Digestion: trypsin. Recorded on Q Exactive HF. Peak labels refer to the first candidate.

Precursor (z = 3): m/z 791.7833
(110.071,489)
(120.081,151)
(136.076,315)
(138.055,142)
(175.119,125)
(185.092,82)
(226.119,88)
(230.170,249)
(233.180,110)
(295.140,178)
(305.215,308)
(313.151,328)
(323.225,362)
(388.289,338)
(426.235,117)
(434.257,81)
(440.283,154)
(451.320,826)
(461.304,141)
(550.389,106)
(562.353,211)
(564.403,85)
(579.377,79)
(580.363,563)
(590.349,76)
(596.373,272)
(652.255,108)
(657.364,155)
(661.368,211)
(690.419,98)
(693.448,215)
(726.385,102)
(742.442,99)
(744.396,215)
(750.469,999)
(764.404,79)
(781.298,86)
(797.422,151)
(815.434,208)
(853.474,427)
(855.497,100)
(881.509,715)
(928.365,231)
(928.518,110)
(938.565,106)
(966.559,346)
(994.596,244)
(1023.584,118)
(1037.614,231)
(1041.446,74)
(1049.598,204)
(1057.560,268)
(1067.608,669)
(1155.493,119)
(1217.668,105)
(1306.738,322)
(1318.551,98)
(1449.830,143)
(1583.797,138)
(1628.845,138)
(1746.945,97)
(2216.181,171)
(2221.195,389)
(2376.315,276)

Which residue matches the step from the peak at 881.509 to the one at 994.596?
Gap: 113.087 | Match: leucine or isoleucine (L/I) | Residue mass: 113.084

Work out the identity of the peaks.
451.320 -> y1 | 580.363 -> y2 | 693.448 -> y3 | 750.469 -> y4 | 881.509 -> y5 | 994.596 -> y6 | 1306.738 -> y9 | 596.373 -> b2 | 853.474 -> b4 | 966.559 -> b5 | 1067.608 -> b6 | 562.353 -> y2-H2O | 1049.598 -> b6-H2O | 938.565 -> a5 | 185.092 -> internal PS | 295.140 -> internal PSQ-H2O | 313.151 -> internal PSQ | 426.235 -> internal PSQL | 136.076 -> immonium Y | 305.215 -> cleaved tag

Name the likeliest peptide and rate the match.
YK(tmtpro)EQLTPSQLMGLEK(tmtpro) (99%)

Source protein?
Transcription factor A, mitochondrial (Tfam, Q91ZW1), residues 116 to 130.